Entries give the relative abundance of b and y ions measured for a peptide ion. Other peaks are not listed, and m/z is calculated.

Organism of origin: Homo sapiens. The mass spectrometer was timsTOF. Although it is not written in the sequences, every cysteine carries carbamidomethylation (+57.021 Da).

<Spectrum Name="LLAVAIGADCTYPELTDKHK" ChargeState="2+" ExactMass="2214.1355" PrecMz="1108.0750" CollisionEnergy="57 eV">
<mz>298.213 397.281 468.318 527.294 581.402 628.341 638.424 741.425 824.488 967.521 984.518 1130.584 1231.632 1248.629 1391.662 1506.689 1634.748</mz>
<intensity>0.77 0.68 0.67 0.17 1.00 0.34 0.20 0.17 0.55 0.37 0.08 0.18 0.50 0.45 0.47 0.34 0.47</intensity>
<ann>"b3" "b4" "b5" "y4" "b6" "y5" "b7" "y6" "b9" "y8" "b10" "y9" "y10" "b12" "y11" "y12" "y14"</ann>
</Spectrum>

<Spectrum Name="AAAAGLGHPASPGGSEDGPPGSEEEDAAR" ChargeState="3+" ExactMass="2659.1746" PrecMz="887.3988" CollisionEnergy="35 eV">
<mz>432.220 455.261 512.283 561.263 579.257 607.768 649.342 690.305 723.834 729.803 746.394 752.345 773.319 800.871 817.432 819.348 878.866 904.464 906.380 922.382 963.401 1058.538 1060.454 1103.468 1114.988 1115.559 1157.507 1172.502 1188.520 1202.591 1214.528 1331.634 1503.682</mz>
<intensity>0.17 0.78 0.44 0.53 0.46 0.49 0.38 0.41 0.37 1.00 0.51 0.64 0.46 0.90 0.34 0.32 0.96 0.18 0.19 0.52 0.49 0.09 0.44 0.43 0.20 0.24 0.41 0.53 0.60 0.19 0.47 0.37 0.26</intensity>
<ann>"y4" "b6" "b7" "y5" "y11^2" "y12^2" "b8" "y6" "b17^2" "y14^2" "b9" "b18^2" "y15^2" "b19^2" "b10" "y7" "y18^2" "b11" "y8" "y19^2" "y9" "b13" "y10" "y23^2" "b25^2" "b14" "y11" "b26^2" "y25^2" "b15" "y12" "b16" "b18"</ann>
</Spectrum>

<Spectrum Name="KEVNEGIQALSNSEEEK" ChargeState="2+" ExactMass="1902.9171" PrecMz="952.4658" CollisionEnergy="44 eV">
<mz>276.155 357.213 405.198 471.256 534.241 621.273 735.316 770.404 822.348 969.500 1006.469 1134.527 1247.611 1433.675</mz>
<intensity>0.82 0.55 0.57 1.00 0.51 0.57 0.67 0.25 0.11 0.65 0.29 0.48 0.92 0.48</intensity>
<ann>"y2" "b3" "y3" "b4" "y4" "y5" "y6" "b7" "y7" "b9" "y9" "y10" "y11" "y13"</ann>
</Spectrum>

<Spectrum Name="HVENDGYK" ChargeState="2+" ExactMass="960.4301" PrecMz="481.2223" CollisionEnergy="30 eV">
<mz>237.135 310.176 366.177 367.198 480.220 482.225 595.247 596.267 652.269 725.310 815.332 824.378</mz>
<intensity>0.25 0.38 0.45 0.46 0.37 0.66 1.00 0.32 0.49 0.71 0.35 0.95</intensity>
<ann>"b2" "y2" "b3" "y3" "b4" "y4" "b5" "y5" "b6" "y6" "b7" "y7"</ann>
</Spectrum>

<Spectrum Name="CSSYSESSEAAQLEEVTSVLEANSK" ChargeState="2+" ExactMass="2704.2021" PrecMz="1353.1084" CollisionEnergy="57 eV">
<mz>348.188 419.225 548.267 661.352 760.420 801.272 847.452 948.500 1047.568 1088.384 1159.421 1176.611 1287.479 1305.653 1418.737</mz>
<intensity>0.65 0.59 0.81 0.67 1.00 0.12 0.51 0.39 0.86 0.70 0.29 0.27 0.10 0.51 0.58</intensity>
<ann>"y3" "y4" "y5" "y6" "y7" "b7" "y8" "y9" "y10" "b10" "b11" "y11" "b12" "y12" "y13"</ann>
</Spectrum>

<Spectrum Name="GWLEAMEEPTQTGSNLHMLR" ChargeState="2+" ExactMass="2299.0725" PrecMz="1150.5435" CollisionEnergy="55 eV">
<mz>486.235 556.302 557.272 669.386 688.312 817.355 870.461 927.483 946.398 1028.531 1156.589 1354.690</mz>
<intensity>0.64 0.95 0.86 0.60 1.00 0.66 0.29 0.29 0.61 0.52 0.45 0.15</intensity>
<ann>"b4" "y4" "b5" "y5" "b6" "b7" "y7" "y8" "b8" "y9" "y10" "y12"</ann>
</Spectrum>

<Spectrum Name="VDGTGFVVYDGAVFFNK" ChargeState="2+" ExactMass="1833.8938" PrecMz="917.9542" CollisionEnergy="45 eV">
<mz>408.224 555.293 577.262 654.361 676.330 775.398 782.420 897.446 1060.510 1159.578</mz>
<intensity>0.53 0.69 0.46 0.48 0.30 1.00 0.35 0.67 0.09 0.35</intensity>
<ann>"y3" "y4" "b6" "y5" "b7" "b8" "y7" "y8" "y9" "y10"</ann>
</Spectrum>

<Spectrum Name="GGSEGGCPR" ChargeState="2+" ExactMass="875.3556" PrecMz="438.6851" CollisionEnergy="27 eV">
<mz>272.172 489.224 546.245 675.288 762.320</mz>
<intensity>1.00 0.78 0.54 0.46 0.29</intensity>
<ann>"y2" "y4" "y5" "y6" "y7"</ann>
</Spectrum>

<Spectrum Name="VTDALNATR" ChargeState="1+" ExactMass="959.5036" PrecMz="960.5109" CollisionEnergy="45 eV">
<mz>316.150 387.187 461.247 645.368 685.352 760.395</mz>
<intensity>0.16 0.43 0.32 1.00 0.34 0.59</intensity>
<ann>"b3" "b4" "y4" "y6" "b7" "y7"</ann>
</Spectrum>